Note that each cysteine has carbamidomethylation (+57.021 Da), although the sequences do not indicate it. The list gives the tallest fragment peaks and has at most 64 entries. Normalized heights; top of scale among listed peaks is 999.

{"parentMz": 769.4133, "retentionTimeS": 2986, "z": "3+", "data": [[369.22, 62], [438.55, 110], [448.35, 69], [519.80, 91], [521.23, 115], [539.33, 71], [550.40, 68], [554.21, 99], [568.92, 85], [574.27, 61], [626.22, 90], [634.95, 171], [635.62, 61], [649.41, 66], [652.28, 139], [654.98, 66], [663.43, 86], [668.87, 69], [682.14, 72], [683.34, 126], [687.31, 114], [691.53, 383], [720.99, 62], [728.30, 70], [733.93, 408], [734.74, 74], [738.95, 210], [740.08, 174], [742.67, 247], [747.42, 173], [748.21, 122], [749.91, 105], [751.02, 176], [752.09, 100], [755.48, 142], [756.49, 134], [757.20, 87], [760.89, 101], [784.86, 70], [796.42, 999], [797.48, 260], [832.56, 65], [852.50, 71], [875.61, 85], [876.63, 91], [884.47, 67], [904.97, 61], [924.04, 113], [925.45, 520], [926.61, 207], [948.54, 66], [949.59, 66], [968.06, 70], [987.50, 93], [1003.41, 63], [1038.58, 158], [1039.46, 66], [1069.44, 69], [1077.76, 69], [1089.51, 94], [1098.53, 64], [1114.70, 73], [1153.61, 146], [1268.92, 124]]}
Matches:
- AK[Label:13C(6)]TK[Label:13C(6)]LEQQVDDLEGSLEQEK[Label:13C(6)], probability 0.99
Modified residues: a heavy SILAC label on K2, a heavy SILAC label on K4 and a heavy SILAC label on K20
Molecular formula: C78[13C]18H162N26O38
Error: +1.5 ppm
Backbone bonds with an ion: 5 of 19
Peak labels: 519.80 is b9++ or y9++ | 521.23 is y4-H2O | 539.33 is y4 | 634.95 is y11++ or b11++ | 652.28 is y5 | 683.34 is b6 or b12-NH3++ | 691.53 is b12++ | 796.42 is y7 | 797.48 is y7 13C | 875.61 is b16-H2O++ | 884.47 is b16++ | 925.45 is y8 | 926.61 is y8 13C | 1038.58 is y9 or b9 | 1077.76 is b19++ | 1153.61 is y10 or b10

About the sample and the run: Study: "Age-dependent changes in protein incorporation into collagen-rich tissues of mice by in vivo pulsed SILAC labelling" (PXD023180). The material is from Mus musculus. Recorded for this sample: treatment: pulsed SILAC heavy lysine diet. The sample was digested using trypsin. Fragmentation mode: CID. Fragment tolerance: 0.5 m/z.